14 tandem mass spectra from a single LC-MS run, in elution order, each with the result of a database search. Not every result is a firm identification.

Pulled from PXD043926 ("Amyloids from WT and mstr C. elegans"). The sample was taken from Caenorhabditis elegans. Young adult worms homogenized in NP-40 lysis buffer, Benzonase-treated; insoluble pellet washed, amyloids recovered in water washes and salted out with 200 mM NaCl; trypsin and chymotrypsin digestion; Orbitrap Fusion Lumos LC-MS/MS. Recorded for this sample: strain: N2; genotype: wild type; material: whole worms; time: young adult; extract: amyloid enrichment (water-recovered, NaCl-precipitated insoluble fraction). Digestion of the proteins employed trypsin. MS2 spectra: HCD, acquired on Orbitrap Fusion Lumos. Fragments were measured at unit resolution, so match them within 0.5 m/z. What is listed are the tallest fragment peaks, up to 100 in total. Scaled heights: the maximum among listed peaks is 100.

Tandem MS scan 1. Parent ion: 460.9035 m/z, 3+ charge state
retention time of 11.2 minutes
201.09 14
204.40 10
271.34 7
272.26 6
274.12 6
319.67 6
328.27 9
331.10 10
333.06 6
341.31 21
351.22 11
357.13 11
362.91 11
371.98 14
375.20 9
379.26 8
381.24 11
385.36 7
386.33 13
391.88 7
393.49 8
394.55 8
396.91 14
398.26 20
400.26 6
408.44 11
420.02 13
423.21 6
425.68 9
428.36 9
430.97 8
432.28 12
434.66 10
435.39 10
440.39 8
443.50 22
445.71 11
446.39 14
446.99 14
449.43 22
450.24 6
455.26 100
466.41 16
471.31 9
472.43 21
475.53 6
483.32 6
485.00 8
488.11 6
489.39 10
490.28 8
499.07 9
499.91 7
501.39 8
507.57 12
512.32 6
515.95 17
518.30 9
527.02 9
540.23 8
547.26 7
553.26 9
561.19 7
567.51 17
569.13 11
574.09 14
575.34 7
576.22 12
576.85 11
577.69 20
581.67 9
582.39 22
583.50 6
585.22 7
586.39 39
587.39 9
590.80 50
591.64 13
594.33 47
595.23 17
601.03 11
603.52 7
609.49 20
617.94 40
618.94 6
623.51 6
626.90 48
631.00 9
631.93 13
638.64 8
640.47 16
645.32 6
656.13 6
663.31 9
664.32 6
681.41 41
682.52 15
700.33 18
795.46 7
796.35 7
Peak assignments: y10++ at 590.80, y5 at 594.33, y6 at 681.41, b11++ at 617.94, b5 at 586.39, y6++ at 341.31, y7++ at 398.26, b6 at 700.33, y5 M+1 at 595.23, b9++ at 515.95, y11++ at 640.47, y6 M+1 at 682.52, b2 at 201.09, y3 at 351.22, b5 M+1 at 587.39, y7 at 795.46
ID: TVRN[Deamidated]NNSSRFGK
ID confidence: moderate, 70%
Close rivals: TVRNN[Deamidated]NSSRFGK - very low, 25%

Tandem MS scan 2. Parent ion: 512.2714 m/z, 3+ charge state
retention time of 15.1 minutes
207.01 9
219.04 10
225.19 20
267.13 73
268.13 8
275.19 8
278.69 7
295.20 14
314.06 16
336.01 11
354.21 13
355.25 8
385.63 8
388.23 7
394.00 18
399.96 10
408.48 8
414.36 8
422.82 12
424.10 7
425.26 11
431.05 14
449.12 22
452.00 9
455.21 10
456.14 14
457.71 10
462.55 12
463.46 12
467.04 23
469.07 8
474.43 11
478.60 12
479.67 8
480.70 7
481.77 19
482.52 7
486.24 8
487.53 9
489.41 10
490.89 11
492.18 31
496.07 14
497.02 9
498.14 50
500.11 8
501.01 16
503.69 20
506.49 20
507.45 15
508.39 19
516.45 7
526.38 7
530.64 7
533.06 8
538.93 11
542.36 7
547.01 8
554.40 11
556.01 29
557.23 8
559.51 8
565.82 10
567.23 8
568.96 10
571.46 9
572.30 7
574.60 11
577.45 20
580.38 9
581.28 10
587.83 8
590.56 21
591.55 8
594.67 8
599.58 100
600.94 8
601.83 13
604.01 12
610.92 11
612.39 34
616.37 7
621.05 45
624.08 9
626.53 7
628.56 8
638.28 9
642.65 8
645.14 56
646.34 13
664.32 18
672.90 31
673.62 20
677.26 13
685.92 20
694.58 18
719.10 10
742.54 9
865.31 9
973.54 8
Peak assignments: a2 at 267.13, y10++ at 621.05, y9++ at 577.45, precursor-H2O+++ at 506.49, y11++ at 694.58, b2 at 295.20, a3 at 354.21, b9++ at 574.60, y2 at 275.19, y4 at 559.51, y4-NH3 at 542.36, y3 at 388.23
ID: FFSHEAEQK[Carbamyl]IKK
ID confidence: moderate, 70%
Close rivals: FFSHEAEQKIK[Carbamyl]K - very low, 5%; anything else - very low, 25%

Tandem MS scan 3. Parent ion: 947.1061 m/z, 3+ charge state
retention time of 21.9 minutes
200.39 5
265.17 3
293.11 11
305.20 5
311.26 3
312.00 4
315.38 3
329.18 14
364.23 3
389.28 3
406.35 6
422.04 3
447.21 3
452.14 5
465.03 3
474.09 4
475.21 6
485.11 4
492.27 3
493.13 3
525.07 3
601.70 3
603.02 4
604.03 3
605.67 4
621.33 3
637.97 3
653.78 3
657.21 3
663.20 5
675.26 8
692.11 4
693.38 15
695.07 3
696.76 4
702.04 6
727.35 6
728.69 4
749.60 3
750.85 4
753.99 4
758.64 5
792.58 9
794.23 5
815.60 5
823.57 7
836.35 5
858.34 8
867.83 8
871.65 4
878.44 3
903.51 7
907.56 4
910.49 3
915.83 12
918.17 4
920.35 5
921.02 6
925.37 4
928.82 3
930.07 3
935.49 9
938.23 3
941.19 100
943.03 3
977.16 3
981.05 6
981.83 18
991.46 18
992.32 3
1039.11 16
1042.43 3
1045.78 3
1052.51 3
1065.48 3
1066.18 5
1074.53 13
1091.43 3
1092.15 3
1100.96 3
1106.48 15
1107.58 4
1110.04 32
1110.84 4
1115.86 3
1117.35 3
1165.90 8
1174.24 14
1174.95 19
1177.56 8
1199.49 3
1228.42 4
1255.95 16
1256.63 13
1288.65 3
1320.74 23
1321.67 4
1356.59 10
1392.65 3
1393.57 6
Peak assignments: precursor-H2O+++ at 941.19, y22++ at 1110.04, y25++ at 1320.74, y23++ at 1174.95, y10 at 991.46, y19++ at 981.83, y24++ at 1255.95, y20++ at 1039.11, y11 at 1106.48, y7 at 693.38, b3 at 329.18, b17-H2O++ at 915.83, y26++ at 1356.59, y8 at 792.58, b16-H2O++ at 858.34, y12 at 1177.56, y4 at 406.35, y9 at 920.35, y3 at 305.20, y11 M+1 at 1107.58, y10 M+1 at 992.32, b4 at 492.27, b8 at 878.44, y13++ at 653.78, b5 at 621.33
ID: QAEYEAADARDQANEAN[Deamidated]AQVSSLTSAK
ID confidence: high, 90%
Intensity explained: 52%
From protein: Myosin-4 (unc-54, P02566)

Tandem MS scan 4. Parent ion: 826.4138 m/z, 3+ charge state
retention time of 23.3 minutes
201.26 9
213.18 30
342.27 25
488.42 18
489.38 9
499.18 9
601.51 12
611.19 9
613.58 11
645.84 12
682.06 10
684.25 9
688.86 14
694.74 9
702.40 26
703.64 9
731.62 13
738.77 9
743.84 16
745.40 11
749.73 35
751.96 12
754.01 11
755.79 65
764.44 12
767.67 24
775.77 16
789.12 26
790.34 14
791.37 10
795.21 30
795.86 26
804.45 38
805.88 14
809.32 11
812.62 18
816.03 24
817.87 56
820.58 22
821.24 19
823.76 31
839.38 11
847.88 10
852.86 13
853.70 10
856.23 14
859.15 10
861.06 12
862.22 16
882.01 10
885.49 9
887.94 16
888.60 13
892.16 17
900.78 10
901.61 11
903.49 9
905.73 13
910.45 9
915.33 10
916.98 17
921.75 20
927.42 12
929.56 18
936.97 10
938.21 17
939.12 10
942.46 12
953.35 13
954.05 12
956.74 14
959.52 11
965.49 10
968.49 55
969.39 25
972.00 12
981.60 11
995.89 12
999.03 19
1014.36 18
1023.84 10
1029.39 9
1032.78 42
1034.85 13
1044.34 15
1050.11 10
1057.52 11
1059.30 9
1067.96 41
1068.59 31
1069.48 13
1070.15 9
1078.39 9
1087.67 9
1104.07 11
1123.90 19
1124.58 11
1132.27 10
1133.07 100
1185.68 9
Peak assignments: y19+++ at 755.79, y17++ at 1032.78, y18++ at 1067.96, y13++ at 795.21, b2 at 213.18, b6 or y6 at 702.40, b3 at 342.27, y4 at 488.42, b15++ or y15++ at 887.94
ID: LVEAEC[Carbamidomethyl]ADLKKNC[Carbamidomethyl]QDVDLSLR via the M+1 peak
ID confidence: moderate, 70%
Close rivals: LVEAEC[Carbamidomethyl]ADLKKN[Deamidated]C[Carbamidomethyl]QDVDLSLR - very low, 25%
From protein: Myosin-2 (myo-2, P12845)

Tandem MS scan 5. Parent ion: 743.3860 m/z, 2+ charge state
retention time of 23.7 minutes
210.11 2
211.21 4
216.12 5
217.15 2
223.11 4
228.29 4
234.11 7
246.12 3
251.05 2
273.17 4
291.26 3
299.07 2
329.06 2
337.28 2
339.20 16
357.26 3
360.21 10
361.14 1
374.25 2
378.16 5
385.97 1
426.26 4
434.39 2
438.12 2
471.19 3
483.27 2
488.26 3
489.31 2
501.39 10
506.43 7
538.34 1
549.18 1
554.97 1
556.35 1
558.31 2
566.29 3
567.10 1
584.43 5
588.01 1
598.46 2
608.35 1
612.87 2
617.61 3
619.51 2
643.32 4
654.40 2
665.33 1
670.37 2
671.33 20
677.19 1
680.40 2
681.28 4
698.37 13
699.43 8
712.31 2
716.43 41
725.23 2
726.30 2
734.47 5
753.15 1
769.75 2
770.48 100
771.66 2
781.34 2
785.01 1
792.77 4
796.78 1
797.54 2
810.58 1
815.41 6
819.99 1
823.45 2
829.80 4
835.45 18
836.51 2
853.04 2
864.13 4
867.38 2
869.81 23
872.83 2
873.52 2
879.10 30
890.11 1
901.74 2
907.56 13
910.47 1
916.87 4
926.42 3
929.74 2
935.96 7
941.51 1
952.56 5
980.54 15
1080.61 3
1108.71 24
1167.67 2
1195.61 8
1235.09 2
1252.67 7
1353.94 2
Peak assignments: b8 at 770.48, y7 at 716.43, b11 at 1108.71, b7 at 671.33, b10 at 980.54, y7-H2O at 698.37, b5 at 501.39, y4-H2O at 360.21, b12 at 1195.61, y2 at 234.11, b13 at 1252.67, y8 at 815.41, a10 at 952.56, y4 at 378.16, precursor-H2O++ at 734.47, y2-H2O at 216.12, a7 at 643.32, y3-H2O at 273.17, b2-NH3 at 211.21, b2 at 228.29, a11 at 1080.61, y5-H2O at 488.26, y3 at 291.26, b5-H2O at 483.27, b8 M+1 at 771.66, b6 at 558.31
ID: ARASDGIVPLQSGTN
ID confidence: very high, 99%
Intensity explained: 55%
From protein: Calponin-like protein OV9M (clik-1, Q23050)

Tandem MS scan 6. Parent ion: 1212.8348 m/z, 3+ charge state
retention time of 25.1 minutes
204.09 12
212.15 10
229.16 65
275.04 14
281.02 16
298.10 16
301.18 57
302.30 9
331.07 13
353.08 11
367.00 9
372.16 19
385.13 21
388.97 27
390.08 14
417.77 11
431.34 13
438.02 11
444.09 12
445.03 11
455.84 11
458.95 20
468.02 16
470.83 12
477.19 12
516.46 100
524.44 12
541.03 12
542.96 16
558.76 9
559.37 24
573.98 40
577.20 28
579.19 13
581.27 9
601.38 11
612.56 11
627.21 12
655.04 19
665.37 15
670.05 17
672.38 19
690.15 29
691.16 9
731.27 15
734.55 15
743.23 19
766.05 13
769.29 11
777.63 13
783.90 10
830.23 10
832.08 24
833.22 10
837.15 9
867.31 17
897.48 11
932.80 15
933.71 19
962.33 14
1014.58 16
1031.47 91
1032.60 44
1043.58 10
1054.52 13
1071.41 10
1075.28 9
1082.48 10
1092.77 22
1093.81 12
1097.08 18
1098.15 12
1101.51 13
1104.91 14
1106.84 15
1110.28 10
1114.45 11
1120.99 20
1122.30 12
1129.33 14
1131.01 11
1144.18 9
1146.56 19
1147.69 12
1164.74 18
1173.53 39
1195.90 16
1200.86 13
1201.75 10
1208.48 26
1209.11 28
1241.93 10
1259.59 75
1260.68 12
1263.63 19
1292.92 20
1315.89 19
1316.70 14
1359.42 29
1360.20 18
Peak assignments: y9++ at 516.46, y9 at 1031.47, y11 at 1259.59, b2 at 229.16, y3 at 301.18, y9 M+1 at 1032.60, y10++ at 573.98, b6 at 690.15, b5 at 577.20, b3 at 388.97, y20++ at 1208.48, y10 at 1146.56, y16++ at 932.80, y2 at 204.09, y11 M+1 at 1260.68, y10 M+1 at 1147.69, b6 M+1 at 691.16
ID: NNC[Carbamidomethyl]STIDNSLTAC[Carbamidomethyl]C[Carbamidomethyl]C[Carbamidomethyl]DSNEC[Carbamidomethyl]IDPTYNRVPGK via the M+1 peak
ID confidence: very low, 30%
Close rivals: NNC[Carbamidomethyl]STIDNSLTAC[Carbamidomethyl]C[Carbamidomethyl]C[Carbamidomethyl]DSNEC[Carbamidomethyl]IDPTYN[Deamidated]RVPGK - very low, 30%; NNC[Carbamidomethyl]STIDNSLTAC[Carbamidomethyl]C[Carbamidomethyl]C[Carbamidomethyl]DSN[Deamidated]EC[Carbamidomethyl]IDPTYNRVPGK - very low, 10%; anything else - very low, 30%

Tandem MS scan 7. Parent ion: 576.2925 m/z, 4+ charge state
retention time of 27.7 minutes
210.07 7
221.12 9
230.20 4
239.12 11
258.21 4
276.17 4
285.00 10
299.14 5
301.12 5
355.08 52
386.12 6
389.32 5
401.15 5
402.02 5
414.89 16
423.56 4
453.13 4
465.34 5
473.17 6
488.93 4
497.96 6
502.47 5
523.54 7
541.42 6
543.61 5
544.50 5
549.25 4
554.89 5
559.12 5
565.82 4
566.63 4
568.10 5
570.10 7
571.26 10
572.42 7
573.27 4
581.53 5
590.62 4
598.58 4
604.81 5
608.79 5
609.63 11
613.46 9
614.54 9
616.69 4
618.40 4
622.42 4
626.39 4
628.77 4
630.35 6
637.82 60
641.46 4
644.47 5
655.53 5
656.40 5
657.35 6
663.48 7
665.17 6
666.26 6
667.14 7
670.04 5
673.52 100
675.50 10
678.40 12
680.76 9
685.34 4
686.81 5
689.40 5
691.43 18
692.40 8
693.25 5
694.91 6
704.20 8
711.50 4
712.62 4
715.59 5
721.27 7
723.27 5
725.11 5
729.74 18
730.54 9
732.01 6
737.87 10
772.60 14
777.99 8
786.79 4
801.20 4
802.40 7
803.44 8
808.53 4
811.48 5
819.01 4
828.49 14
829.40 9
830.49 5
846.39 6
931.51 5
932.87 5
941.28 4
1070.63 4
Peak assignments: y11++ at 637.82, y13++ at 729.74, b8-NH3 at 828.49, b2 at 239.12, b2-H2O at 221.12, b8-NH3 M+1 at 829.40, y6 at 802.40, b3 at 386.12, b4 at 473.17, y7 at 931.51, y3 at 389.32, y2 at 276.17
ID: THFSGSGK[Carbamyl]LAGGDIEHYLLEK
ID confidence: high, 85%
Close rivals: anything else - very low, 15%
Intensity explained: 19%
From protein: Myosin-3 (myo-3, P12844)

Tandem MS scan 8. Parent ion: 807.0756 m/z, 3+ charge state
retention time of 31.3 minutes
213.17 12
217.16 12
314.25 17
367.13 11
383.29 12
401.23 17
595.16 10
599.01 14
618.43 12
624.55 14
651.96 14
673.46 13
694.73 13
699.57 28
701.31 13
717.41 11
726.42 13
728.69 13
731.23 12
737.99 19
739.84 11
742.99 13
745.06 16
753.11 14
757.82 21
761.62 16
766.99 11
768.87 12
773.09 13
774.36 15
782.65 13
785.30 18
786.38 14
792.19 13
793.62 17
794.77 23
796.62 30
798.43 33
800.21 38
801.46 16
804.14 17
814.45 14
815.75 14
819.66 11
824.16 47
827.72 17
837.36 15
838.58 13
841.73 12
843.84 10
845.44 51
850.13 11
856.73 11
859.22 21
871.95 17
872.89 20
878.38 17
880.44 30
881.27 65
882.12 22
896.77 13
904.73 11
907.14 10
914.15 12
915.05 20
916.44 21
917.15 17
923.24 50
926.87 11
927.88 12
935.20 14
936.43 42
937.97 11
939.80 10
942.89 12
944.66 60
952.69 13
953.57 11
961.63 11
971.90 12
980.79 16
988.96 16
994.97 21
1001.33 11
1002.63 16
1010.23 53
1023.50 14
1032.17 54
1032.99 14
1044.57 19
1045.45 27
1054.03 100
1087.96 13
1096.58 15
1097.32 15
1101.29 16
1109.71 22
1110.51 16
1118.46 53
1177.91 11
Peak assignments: y16++ at 944.66, y17++ at 1010.23, y19++ at 1118.46, y14++ at 845.44, y15++ at 880.44, y13++ at 794.77, y7 at 916.44, y12++ at 737.99, y8 at 1044.57, b4 at 401.23, b3 at 314.25, y11++ at 673.46, b7 at 731.23
ID: ALESMQATLEAETKQK[Carbamyl]EEALR
ID confidence: low, 45%
Close rivals: ALESMQATLEAETK[Carbamyl]QKEEALR - very low, 30%; anything else - very low, 25%

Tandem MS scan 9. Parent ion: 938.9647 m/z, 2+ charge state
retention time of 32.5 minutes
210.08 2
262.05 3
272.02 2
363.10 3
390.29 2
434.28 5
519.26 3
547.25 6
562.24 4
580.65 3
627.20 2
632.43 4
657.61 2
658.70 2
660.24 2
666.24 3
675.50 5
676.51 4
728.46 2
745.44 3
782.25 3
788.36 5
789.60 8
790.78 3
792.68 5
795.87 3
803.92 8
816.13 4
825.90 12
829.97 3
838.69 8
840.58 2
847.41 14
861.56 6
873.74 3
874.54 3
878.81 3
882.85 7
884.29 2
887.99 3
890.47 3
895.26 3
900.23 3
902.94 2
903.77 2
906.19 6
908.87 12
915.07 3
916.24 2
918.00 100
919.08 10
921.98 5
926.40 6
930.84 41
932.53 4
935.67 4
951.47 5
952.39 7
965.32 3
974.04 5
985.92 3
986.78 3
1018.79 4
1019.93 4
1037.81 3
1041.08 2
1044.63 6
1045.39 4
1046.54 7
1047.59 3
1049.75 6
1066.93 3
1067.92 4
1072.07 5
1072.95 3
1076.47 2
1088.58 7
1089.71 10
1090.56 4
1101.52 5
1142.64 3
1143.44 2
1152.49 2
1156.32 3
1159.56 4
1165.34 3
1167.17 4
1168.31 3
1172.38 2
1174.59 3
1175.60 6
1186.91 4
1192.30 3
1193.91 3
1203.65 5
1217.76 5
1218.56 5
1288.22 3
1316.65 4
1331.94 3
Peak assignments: precursor-NH3++ at 930.84, b9 at 1089.71, y8 at 1088.58, b8 at 926.40, b5 at 547.25, y6 at 788.36, y5 at 675.50, y7 at 951.47, y9 at 1217.76, y4 at 562.24, b9 M+1 at 1090.56, a6 at 632.43, y2 at 262.05, a5 at 519.26, b6 at 660.24
ID: LASC[Carbamidomethyl]DIEHYLLEK[Carbamyl]SR
ID confidence: very low, 35%
Close rivals: anything else - moderate, 65%

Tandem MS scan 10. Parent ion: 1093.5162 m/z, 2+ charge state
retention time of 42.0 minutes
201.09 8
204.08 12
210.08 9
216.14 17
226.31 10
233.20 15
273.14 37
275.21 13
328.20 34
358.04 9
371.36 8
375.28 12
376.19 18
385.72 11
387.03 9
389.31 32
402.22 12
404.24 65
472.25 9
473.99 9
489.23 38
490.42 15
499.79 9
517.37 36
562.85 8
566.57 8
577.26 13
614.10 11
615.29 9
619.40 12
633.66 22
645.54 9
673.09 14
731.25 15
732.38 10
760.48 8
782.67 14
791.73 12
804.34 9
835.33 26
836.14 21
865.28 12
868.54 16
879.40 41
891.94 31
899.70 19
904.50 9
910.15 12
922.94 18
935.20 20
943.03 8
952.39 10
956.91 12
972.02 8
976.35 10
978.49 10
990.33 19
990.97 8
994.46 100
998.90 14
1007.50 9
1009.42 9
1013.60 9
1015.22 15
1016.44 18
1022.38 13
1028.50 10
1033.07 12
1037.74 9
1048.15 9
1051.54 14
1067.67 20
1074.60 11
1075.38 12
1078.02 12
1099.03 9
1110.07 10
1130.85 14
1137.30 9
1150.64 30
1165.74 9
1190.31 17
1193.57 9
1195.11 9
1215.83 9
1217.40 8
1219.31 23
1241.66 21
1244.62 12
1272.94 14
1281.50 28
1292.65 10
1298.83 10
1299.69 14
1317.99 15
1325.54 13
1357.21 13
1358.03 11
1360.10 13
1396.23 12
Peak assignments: y9 at 994.46, b4 at 404.24, y8 at 879.40, a5 at 489.23, b3 at 273.14, b5 at 517.37, y16++ at 891.94, y11 at 1150.64, y12 at 1281.50, a4 at 376.19, b2 at 216.14, y3 at 275.21, y2 at 204.08, y6 at 619.40, y5-H2O at 472.25, b4-NH3 at 387.03, b7-NH3 at 760.48
ID: SQGMIPYQMGVN[Deamidated]FLESQAGK
ID confidence: very high, 99%
Intensity explained: 32%
From protein: Calponin-like protein OV9M (clik-1, Q23050)

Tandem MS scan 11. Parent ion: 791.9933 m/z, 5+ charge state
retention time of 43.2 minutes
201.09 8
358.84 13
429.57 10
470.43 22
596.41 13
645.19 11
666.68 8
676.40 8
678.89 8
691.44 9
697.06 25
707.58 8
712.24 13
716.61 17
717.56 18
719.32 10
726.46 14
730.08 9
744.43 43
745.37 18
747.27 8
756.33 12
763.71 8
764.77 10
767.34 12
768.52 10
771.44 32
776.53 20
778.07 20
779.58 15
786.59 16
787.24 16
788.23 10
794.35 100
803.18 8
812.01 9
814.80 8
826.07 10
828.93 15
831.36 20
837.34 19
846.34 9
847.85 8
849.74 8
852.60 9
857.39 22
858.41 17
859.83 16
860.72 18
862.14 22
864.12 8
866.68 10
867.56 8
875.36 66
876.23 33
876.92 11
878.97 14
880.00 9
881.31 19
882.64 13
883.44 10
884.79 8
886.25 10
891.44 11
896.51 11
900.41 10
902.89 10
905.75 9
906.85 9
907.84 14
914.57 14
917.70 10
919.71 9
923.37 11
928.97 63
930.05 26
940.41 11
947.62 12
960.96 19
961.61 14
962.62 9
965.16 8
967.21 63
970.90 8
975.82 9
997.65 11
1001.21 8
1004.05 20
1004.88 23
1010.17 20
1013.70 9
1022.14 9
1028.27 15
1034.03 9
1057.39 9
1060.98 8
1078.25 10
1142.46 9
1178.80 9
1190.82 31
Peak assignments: y22+++ at 875.36, y23+++ at 928.97, b6 at 744.43, b7 at 857.39, y4 at 470.43, b6 M+1 at 745.37, b5 at 645.19, b7++ at 429.57, b11++ at 666.68, b2 at 201.09
ID: EAHFC[Carbamidomethyl]VLAENC[Carbamidomethyl]DEPQYVKLVETLC[Carbamidomethyl]AEHQIPLIK via the M+2 peak
ID confidence: low, 45%
Close rivals: anything else - low, 55%

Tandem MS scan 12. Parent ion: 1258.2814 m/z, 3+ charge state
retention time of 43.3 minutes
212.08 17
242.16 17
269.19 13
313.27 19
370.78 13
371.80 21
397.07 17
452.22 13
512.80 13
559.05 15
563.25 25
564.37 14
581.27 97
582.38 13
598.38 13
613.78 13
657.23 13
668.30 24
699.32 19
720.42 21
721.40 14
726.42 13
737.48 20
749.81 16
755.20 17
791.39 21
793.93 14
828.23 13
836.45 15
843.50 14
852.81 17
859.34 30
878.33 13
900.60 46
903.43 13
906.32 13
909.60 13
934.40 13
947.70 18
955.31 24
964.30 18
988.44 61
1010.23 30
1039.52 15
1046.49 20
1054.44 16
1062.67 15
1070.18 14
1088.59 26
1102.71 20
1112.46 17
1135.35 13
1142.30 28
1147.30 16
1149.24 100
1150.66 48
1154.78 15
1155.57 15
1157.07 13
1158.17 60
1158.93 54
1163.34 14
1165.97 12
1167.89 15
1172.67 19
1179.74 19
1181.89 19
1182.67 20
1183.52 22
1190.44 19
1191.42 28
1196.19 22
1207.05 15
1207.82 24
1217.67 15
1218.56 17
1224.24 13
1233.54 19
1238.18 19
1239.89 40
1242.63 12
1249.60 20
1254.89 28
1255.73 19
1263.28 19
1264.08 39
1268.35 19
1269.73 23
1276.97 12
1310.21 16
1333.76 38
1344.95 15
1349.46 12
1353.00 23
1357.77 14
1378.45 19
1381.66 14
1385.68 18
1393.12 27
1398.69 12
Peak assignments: b21-H2O++ at 1149.24, y5 at 581.27, y8 at 988.44, b21++ at 1158.17, y19++ at 1150.66, y5-H2O at 563.25, y6 at 668.30, b23++ at 1263.28, b2 at 242.16, b15++ at 793.93, y20++ at 1224.24, y7 at 828.23, y5 M+1 at 582.38, y2 at 269.19
ID: IQGTNIKEASIIGFNMVLEKQPLC[Carbamidomethyl]VC[Carbamidomethyl]C[Carbamidomethyl]SPNTSY via the M+1 peak
ID confidence: very high, 99%
Intensity explained: 24%
From protein: Transposase (B0513.4, O45227)

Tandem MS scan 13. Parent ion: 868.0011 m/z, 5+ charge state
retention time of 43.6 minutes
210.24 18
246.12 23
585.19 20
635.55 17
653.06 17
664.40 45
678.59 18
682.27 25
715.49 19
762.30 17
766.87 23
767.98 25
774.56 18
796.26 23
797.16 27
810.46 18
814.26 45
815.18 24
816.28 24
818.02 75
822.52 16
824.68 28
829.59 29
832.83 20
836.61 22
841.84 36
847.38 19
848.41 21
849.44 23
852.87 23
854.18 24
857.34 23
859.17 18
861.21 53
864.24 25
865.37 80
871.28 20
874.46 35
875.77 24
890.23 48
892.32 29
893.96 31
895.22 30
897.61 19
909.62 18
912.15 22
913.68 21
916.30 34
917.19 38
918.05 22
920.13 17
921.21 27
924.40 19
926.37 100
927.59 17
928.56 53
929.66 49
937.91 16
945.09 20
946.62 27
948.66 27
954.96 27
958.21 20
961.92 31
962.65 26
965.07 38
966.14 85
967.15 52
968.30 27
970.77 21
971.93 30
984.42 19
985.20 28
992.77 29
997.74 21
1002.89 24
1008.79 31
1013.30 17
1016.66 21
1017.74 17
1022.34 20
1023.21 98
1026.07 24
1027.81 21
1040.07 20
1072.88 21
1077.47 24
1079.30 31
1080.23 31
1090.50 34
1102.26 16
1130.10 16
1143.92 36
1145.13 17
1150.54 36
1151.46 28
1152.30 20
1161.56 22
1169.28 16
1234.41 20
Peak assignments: b17++ at 966.14, b20++ at 1143.92, b19++ at 1079.30, y2 at 246.12, y17++ at 897.61
ID: VFDVTKFLDEHPGGC[Carbamidomethyl]EVLLEQAGSDGTEAFEDVGHSTDAR via the M+1 peak
ID confidence: low, 40%
Close rivals: anything else - low, 60%

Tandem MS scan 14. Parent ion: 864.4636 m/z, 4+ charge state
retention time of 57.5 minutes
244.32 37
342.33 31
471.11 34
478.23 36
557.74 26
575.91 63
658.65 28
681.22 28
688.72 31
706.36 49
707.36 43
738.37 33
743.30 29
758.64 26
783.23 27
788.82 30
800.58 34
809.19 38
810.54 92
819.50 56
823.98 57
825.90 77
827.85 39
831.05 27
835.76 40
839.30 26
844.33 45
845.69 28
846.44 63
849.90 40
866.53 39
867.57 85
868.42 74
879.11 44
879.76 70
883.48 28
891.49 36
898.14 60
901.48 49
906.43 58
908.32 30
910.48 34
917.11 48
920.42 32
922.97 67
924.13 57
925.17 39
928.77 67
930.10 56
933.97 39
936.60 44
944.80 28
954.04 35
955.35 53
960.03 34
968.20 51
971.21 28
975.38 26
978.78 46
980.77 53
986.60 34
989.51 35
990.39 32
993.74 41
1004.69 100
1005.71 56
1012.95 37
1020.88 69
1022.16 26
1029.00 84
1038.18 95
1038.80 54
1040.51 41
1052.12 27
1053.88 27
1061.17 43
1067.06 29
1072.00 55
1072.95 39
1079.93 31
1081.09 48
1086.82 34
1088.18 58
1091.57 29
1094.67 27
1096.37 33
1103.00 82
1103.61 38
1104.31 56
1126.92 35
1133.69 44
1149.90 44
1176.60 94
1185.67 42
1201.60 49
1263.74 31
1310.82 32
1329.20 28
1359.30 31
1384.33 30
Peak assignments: y9 at 1004.69, b18++ at 1038.18, b7 at 810.54, b15++ at 867.57, y7 at 819.50, y9 M+1 at 1005.71, b17++ at 980.77, y6 at 706.36, y10 at 1103.61, y2 at 244.32, y4 at 478.23, y19++ at 1096.37, b11 at 1263.74, b27+++ at 1022.16
ID: RLPLNESLNLLKEVNPEDEFVNAIIDSFPK via the M+1 peak
ID confidence: very high, 98%
Intensity explained: 18%
From protein: MICOS complex subunit MIC60-1 (immt-1, Q22505)